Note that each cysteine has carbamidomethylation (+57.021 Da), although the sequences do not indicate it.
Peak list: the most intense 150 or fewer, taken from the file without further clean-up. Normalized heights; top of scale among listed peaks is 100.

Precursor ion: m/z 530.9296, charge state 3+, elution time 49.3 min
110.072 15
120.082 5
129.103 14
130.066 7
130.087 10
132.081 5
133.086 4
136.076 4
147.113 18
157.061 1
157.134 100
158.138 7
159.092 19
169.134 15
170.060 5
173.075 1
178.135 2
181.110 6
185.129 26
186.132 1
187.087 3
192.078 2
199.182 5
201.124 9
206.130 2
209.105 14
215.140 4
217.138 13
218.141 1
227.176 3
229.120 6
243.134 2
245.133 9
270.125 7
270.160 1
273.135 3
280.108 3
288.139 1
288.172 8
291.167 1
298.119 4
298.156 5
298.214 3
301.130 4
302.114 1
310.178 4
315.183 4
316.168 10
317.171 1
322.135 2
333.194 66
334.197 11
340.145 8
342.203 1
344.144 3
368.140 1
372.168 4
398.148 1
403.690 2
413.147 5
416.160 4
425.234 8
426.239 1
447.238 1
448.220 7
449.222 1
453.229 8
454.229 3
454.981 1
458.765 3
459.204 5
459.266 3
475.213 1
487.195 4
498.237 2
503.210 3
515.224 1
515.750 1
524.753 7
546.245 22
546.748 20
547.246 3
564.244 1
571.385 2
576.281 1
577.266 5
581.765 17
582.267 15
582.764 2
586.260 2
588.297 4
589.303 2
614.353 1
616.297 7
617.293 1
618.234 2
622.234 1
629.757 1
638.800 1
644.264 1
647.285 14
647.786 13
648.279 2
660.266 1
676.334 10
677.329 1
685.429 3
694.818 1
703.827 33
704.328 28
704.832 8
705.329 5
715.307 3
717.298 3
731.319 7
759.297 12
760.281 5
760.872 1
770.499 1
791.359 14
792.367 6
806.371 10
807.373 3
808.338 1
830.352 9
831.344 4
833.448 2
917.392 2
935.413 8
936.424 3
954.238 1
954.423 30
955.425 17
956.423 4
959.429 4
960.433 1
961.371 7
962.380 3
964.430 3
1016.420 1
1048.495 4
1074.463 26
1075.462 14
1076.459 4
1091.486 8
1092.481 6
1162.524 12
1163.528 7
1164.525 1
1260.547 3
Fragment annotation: y1 +K at 147.113 | y2 +W at 333.194 | y3 +D at 448.220 | y4 +E at 577.266 | y5 +V at 676.334 | y6 +D at 791.359 | y7 +Y at 954.423 | y8 +H at 1091.486 | y8(2+) at 546.245 | y9 +A at 1162.524 | y9(2+) at 581.765 | y10(2+) +M at 647.285 | y11(2+) +L at 703.827 | b2 +AI at 185.129 | b3 +L at 298.214 | y1-H2O at 129.103 | y1-NH3 at 130.087 | y2-H2O at 315.183 | y2-NH3 at 316.168 | y8-NH3 at 1074.463 | y11-H2O(2+) at 694.818 | b6-H2O(2+) at 310.178 | a2 at 157.134 | int AH-CO at 181.110 | int IL-CO at 199.182 | int VE-CO at 201.124 | int AH at 209.105 | int LM-CO at 217.138 | int IL at 227.176 | int VE at 229.120 | int LM at 245.133 | int HY-CO at 273.135 | int HY at 301.130 | int DW at 302.114 | int MAH at 340.145 | int AHY at 372.168 | int HYD at 416.160 | int LMAH at 453.229 | int AHYD at 487.195 | int MAHY at 503.210 | int HYDV at 515.224 | immonium H at 110.072 | immonium Y at 136.076 | immonium W at 159.092 | a2+i at 158.138 | b2+i at 186.132 | int LM-CO+i at 218.141 | y2-NH3+i at 317.171 | y2+i at 334.197 | y3+i at 449.222 | int LMAH+i at 454.229 | y8(2+)+i at 546.748 | y8(2+)+2i at 547.246 | y9(2+)+i at 582.267 | y9(2+)+2i at 582.764 | y10(2+)+i at 647.786 | y11(2+)+i at 704.328 | y11(2+)+2i at 704.832 | y11(2+)+3i at 705.329 | y6+i at 792.367 | y7+i at 955.425 | y7+2i at 956.423 | y8-NH3+i at 1075.462 | y8-NH3+2i at 1076.459 | y8+i at 1092.481 | y9+i at 1163.528 | y9+2i at 1164.525
Best candidate: AILMAHYDVEDWK
Confidence: 99%
Modified residues: none
Formula: C73H107N17O21S
Calculated monoisotopic mass: 1589.7548 Da
Bonds covered: 11 of 12
Source protein: Adhesion G protein-coupled receptor E5 (ADGRE5, P48960)
Taxon: Homo sapiens
Neutral mass: 1589.767 Da
Order taken from the database: A1-I2

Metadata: The analysed material came from Homo sapiens. Fragment ions were generated by HCD.